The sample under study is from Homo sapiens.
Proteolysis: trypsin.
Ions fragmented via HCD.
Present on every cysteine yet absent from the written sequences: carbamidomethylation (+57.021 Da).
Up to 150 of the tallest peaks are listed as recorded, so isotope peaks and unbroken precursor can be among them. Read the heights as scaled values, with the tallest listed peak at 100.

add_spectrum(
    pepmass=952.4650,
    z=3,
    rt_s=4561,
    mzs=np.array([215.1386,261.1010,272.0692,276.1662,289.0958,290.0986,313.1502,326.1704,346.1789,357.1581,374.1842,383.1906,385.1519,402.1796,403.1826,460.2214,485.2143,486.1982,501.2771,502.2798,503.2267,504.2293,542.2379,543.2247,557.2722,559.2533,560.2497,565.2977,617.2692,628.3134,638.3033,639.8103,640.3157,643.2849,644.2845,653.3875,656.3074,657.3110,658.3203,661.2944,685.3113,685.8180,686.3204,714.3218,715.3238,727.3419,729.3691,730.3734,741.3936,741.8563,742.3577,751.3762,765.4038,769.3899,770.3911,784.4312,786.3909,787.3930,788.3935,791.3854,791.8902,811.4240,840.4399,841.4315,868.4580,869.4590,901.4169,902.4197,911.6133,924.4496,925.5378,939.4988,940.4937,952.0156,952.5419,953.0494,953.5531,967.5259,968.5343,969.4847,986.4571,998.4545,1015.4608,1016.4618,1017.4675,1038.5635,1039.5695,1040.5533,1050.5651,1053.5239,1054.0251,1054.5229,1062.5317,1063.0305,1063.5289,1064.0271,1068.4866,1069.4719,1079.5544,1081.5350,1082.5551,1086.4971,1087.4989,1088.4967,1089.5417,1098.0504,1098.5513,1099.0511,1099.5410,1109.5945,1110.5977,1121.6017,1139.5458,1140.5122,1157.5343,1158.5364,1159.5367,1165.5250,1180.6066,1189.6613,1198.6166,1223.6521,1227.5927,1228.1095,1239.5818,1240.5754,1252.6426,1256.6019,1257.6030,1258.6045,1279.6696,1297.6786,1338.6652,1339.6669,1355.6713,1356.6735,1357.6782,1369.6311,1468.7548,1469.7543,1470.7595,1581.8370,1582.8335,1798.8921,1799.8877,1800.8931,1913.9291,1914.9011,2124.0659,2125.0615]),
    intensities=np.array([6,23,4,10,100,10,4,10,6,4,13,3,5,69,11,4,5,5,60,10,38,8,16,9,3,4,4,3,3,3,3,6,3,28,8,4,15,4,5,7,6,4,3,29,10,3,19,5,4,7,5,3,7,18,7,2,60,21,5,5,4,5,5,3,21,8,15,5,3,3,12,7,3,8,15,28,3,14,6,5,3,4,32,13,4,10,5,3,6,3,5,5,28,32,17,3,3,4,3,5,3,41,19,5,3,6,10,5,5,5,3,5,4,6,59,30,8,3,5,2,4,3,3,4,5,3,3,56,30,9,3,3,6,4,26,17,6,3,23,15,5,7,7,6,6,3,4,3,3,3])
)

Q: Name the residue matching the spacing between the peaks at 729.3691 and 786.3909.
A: The gap equals 57.0218 and corresponds to glycine (G), which has a residue mass of 57.0215.

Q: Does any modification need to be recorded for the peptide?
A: Yes, this peptide carries carbamylation on the N-terminus.

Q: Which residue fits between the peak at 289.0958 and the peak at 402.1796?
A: The spacing of 113.0838 matches leucine or isoleucine (L/I), whose residue mass is 113.0841.

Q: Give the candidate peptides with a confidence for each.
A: (+43.01)-NMITGTAPLDGCILVVAANDGPMPQTR
ID confidence: 0.99

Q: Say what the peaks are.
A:
276.1662 y2
501.2771 y4
729.3691 y6
786.3909 y7
901.4169 y8
1015.4608 y9
1086.4971 y10
1157.5343 y11
1256.6019 y12
1355.6713 y13
1468.7548 y14
1581.8370 y15
1798.8921 y17
1913.9291 y18
2124.0659 y20
1062.5317 y20++
1098.0504 y21++
289.0958 b2
402.1796 b3
503.2267 b4
560.2497 b5
661.2944 b6
1068.4866 y10-H2O
1069.4719 y10-NH3
1140.5122 y11-NH3
1239.5818 y12-NH3
1053.5239 y20-H2O++
1054.0251 y20-NH3++
1089.5417 y21-NH3++
272.0692 b2-NH3
385.1519 b3-NH3
485.2143 b4-H2O
486.1982 b4-NH3
542.2379 b5-H2O
543.2247 b5-NH3
643.2849 b6-H2O
714.3218 b7-H2O
1369.6311 b13-H2O
261.1010 a2
374.1842 a3
215.1386 internal IT
326.1704 internal PLD
346.1789 internal MIT
357.1581 internal MPQ
383.1906 internal PLDG
656.3074 internal PLDGCI
290.0986 b2 isotope
403.1826 b3 isotope
502.2798 y4 isotope
504.2293 b4 isotope
644.2845 b6-H2O isotope
657.3110 internal PLDGCI isotope
715.3238 b7-H2O isotope
730.3734 y6 isotope
787.3930 y7 isotope
788.3935 y7 2nd isotope
902.4197 y8 isotope
1016.4618 y9 isotope
1017.4675 y9 2nd isotope
1054.5229 y20-NH3++ isotope
1063.0305 y20++ isotope
1063.5289 y20++ 2nd isotope
1064.0271 y20++ 3rd isotope
1087.4989 y10 isotope
1088.4967 y10 2nd isotope
1098.5513 y21++ isotope
1099.0511 y21++ 2nd isotope
1158.5364 y11 isotope
1159.5367 y11 2nd isotope
1240.5754 y12-NH3 isotope
1257.6030 y12 isotope
1258.6045 y12 2nd isotope
1356.6735 y13 isotope
1357.6782 y13 2nd isotope
1469.7543 y14 isotope
1470.7595 y14 2nd isotope
1582.8335 y15 isotope
1799.8877 y17 isotope
1800.8931 y17 2nd isotope
2125.0615 y20 isotope